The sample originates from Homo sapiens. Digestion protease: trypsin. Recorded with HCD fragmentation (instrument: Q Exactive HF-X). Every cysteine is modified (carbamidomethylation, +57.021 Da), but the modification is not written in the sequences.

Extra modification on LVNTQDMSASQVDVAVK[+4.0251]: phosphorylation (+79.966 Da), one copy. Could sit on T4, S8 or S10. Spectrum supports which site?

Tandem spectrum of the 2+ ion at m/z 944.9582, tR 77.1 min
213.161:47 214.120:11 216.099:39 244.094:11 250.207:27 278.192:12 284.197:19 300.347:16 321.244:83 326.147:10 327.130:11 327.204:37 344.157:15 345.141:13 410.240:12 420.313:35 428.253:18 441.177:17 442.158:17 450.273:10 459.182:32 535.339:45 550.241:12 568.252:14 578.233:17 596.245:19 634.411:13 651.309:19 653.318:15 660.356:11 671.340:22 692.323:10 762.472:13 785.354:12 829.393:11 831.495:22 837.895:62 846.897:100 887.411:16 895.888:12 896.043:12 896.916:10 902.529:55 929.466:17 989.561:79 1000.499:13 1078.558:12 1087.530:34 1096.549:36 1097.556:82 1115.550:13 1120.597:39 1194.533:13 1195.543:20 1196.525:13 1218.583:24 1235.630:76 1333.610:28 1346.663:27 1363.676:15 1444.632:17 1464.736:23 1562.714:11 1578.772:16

Position of the modification: S10. Written out: LVNTQDMSAS[+79.9663]QVDVAVK[+4.0251]. A fit to y8 at 929.466 and y9 at 1000.499 is obtained with S10 and not with S8. y10 at 1087.530, y11 at 1218.583 and y12 at 1333.610: consistent with S10, not with T4.

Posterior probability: 99%
Peak identities:
213.161	b2
214.120	int. VN
216.099	int. NT
244.094	int. QD
250.207	y2
321.244	y3
326.147	int. NTQ-H2O
327.130	int. TQD-H2O
327.204	b3
344.157	int. NTQ
345.141	int. TQD
410.240	b4-H2O
420.313	y4
428.253	b4
459.182	int. NTQD
535.339	y5
634.411	y6
653.318	b6-H2O
671.340	b6
762.472	y7
785.354	b7-NH3
831.495	y8-H3PO4
902.529	y9-H3PO4
929.466	y8
989.561	y10-H3PO4
1000.499	y9
1087.530	y10
1120.597	y11-H3PO4
1218.583	y11
1235.630	y12-H3PO4
1333.610	y12
1363.676	y13-H3PO4
1444.632	y13-NH3
1464.736	y14-H3PO4
1562.714	y14
1578.772	y15-H3PO4